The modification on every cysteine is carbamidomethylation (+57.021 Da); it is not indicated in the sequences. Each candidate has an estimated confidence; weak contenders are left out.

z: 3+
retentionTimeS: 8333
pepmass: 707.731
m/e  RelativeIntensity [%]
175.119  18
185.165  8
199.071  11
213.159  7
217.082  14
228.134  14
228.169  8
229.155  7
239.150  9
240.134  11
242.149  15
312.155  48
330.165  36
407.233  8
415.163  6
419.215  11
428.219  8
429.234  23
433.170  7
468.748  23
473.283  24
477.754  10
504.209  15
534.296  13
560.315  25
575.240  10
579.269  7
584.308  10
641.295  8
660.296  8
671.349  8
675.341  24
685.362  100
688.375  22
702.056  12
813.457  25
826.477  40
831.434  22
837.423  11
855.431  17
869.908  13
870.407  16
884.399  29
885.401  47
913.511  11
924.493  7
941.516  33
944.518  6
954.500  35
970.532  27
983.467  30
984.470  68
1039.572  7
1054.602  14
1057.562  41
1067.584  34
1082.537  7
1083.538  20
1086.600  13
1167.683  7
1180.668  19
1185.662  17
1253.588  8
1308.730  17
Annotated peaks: y1 +R = 175.119; y5 = 473.283; y7 +PD = 685.362; y8 +K = 813.457; y8 2+ = 407.233; y9 +Q = 941.516; y10 +I = 1054.602; y11 +L = 1167.683; b6 = 641.295; b8 +LT = 855.431; b8 2+ = 428.219; b9 +V = 954.500; b9 2+ = 477.754; b10 +L = 1067.584; b10 2+ = 534.296; b11 +I = 1180.668; b12 +Q = 1308.730; y9-NH3 = 924.493; b8-H2O = 837.423; b8-H2O 2+ = 419.215; b9-H2O 2+ = 468.748; parent-NH3 3+ = 702.056; int(GGL) = 228.134
Match: NSRPADLTVLIQKPDAGGLR
Assignment confidence: 0.90
Modified residues: none
Monoisotopic mass: 2120.1702 Da
Share of listed intensity explained: 38%
Cleavages seen: 9 of 19
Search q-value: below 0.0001
Likely also present: DTLVVGDDTFTTK/2 at m/z 706.35, with b2 = 217.082; b3 = 330.165; b4 = 429.234; y8 = 884.399; y9 = 983.467; y10 = 1082.537

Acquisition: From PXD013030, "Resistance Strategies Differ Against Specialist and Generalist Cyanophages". Sample conditions: organism: Synechococcus; treatment: cyanophage infection. Protease used: trypsin. Instrument: Q Exactive; fragmentation: HCD.